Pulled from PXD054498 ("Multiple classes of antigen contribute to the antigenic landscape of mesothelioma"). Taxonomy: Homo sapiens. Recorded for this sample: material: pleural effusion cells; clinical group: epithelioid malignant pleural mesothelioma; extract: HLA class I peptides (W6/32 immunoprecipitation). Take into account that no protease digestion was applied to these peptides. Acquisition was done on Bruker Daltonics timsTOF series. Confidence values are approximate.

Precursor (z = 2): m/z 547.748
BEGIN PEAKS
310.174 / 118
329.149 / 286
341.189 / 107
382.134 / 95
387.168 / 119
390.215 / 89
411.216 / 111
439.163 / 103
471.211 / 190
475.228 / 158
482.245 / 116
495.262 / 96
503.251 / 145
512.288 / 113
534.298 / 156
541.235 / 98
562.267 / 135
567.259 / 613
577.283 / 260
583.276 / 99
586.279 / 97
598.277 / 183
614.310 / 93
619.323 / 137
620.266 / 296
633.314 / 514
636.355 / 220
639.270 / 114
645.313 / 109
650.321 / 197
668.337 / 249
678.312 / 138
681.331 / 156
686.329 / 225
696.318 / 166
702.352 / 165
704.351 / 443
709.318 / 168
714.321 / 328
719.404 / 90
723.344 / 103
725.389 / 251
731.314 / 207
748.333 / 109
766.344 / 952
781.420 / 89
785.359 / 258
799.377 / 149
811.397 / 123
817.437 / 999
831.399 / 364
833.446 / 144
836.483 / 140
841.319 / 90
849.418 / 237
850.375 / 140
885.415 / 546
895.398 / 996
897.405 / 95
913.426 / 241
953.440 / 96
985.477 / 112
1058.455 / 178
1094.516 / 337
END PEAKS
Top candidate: AQKM(ox)SFGFY, high
Modified residues: oxidation on M4 | Theoretical neutral mass: 1093.4903 Da | Backbone bonds with an ion: 6 of 8 | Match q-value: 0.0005 | Source protein: Uncharacterized protein KIAA0930 (KIAA0930, Q6ICG6) | Position in protein: 227-235 | Protein's organism: Homo sapiens | Observed mass: 1093.481 Da
Peak labels: 895.398 -> y7, 766.344 -> b7, 885.415 -> a8, 831.399 -> y7-CH4SO, 620.266 -> y5, 329.149 -> y2, 913.426 -> b8, 849.418 -> b8-CH4SO, 709.318 -> b6, 702.352 -> b7-CH4SO, 475.228 -> b4, 681.331 -> a6, 562.267 -> b5, 310.174 -> b3-H2O, 748.333 -> b7-H2O, 439.163 -> int M(ox)SFG